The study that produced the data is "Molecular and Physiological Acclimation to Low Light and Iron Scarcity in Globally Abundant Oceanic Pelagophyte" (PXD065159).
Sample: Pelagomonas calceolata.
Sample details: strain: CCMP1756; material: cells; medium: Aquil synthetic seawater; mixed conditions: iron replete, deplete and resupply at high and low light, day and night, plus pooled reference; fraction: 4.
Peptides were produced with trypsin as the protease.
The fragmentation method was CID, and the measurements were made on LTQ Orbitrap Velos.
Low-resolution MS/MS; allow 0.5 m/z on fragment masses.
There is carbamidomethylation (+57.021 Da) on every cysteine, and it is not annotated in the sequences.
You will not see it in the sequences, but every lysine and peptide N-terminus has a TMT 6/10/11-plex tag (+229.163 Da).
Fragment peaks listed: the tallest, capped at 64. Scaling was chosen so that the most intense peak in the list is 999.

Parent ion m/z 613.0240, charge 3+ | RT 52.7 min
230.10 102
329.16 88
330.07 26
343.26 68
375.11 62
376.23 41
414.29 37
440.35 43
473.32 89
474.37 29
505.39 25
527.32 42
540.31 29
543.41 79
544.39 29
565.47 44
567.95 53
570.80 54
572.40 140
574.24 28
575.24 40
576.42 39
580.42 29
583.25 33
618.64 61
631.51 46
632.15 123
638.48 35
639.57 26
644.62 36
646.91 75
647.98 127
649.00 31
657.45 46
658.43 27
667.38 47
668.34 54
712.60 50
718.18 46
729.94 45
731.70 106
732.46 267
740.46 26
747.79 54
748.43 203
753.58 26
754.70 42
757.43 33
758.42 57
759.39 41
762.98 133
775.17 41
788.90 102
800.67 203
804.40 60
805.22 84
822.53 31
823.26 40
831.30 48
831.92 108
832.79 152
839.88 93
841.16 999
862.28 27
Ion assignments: 343.26 (b1), 375.11 (y3), 414.29 (b2), 543.41 (b3), 544.39 (b3 M+1), 575.24 (y5), 632.15 (b7^2), 647.98 (y9^2), 740.46 (b5-18), 758.42 (b5), 788.90 (b10^2), 831.92 (b11^2)
Proposed peptide: LAETNFKAELSR
Certainty: secure, 99%
PTMs: only the fixed ones | Theoretical neutral mass: 1836.0511 Da | Intensity explained: 17% | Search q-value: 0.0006 | Observed mass: 1836.050 Da | Order taken from the database: T4-N5, F6-K7, A8-E9